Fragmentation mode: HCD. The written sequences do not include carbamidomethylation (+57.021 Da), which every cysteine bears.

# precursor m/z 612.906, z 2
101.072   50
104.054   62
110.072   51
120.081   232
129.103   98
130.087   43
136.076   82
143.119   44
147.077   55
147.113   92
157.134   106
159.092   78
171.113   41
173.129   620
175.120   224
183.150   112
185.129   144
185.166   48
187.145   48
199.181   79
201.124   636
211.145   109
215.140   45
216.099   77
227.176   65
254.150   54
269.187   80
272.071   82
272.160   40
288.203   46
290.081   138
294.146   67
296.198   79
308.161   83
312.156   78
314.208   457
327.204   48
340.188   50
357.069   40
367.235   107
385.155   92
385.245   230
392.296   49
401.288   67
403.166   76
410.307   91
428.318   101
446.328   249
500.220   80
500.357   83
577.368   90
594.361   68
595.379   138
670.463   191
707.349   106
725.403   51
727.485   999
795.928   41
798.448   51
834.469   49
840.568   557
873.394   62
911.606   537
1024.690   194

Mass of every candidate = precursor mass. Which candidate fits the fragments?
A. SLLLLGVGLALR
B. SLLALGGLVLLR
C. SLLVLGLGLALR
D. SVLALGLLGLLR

Answer B: SLLALGGLVLLR. Totals of matched b and y ions: 6 for A, 12 for B, 6 for C and 3 for D.

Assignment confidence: confident, 99%
Ion assignments: 143.119 is internal LG-CO | 157.134 is internal LA-CO | 171.113 is internal LG | 173.129 is a2 | 175.120 is y1 | 185.129 is internal LA | 199.181 is internal LL-CO | 201.124 is b2 | 227.176 is internal LL | 288.203 is y2 | 296.198 is b3-H2O | 314.208 is b3 | 327.204 is internal GGLV | 367.235 is b4-H2O | 385.245 is b4 | 401.288 is y3 | 500.357 is y4 | 594.361 is b7-H2O | 670.463 is y6 | 727.485 is y7 | 840.568 is y8 | 911.606 is y9 | 1024.690 is y10